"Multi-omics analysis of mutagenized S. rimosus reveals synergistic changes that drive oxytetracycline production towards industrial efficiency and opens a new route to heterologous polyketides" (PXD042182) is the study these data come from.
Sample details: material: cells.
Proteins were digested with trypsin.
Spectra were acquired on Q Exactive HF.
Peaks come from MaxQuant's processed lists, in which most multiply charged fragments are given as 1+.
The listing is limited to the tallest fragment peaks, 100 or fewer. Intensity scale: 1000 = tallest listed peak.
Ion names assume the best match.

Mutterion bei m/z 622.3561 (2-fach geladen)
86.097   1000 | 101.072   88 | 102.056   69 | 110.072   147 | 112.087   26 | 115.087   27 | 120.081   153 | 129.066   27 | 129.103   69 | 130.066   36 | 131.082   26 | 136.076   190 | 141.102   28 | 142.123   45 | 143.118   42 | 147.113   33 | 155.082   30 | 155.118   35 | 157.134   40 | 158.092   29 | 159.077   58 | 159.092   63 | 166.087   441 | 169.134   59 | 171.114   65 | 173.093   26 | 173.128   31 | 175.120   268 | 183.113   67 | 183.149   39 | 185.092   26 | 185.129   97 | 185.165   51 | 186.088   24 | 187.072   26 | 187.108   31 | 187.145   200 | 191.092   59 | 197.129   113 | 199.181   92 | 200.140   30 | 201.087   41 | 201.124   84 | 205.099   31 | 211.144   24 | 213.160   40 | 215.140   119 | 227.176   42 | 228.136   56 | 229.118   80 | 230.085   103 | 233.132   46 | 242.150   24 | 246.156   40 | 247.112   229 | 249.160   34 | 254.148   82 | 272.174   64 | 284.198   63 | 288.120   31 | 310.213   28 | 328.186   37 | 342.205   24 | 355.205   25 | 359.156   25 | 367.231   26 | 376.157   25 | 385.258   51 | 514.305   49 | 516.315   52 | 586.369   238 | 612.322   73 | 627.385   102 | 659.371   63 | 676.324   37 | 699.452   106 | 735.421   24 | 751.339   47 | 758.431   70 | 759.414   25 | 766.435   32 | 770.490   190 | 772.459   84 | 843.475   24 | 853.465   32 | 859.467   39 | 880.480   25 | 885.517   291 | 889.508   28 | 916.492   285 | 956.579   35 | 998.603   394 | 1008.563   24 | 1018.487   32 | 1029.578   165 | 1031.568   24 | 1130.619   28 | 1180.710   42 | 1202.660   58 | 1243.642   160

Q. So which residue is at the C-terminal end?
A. That is arginine (R).

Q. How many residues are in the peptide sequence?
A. Its length is 11 residues.

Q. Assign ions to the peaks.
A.
* 175.120 = y1
* 272.174 = y2
* 385.258 = y3
* 514.305 = y4
* 627.385 = y5
* 758.431 = y6
* 916.492 = y8
* 1029.578 = y9
* 1130.619 = y10
* 215.140 = b2
* 859.467 = b8
* 158.092 = y1-NH3
* 197.129 = b2-H2O
* 310.213 = b3-H2O
* 367.231 = b4-H2O
* 187.145 = a2
* 86.097 = imm(L/I)
* 102.056 = imm(E)
* 112.087 = imm(R-NH3)

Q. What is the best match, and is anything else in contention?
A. LTLGTMIELPR [0.99]

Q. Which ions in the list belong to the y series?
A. y1, y2, y3, y4, y5, y6, y8, y9 and y10.

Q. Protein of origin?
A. Pyruvate, phosphate dikinase (ppdK, A0ABY3Z840), residues 770 to 780.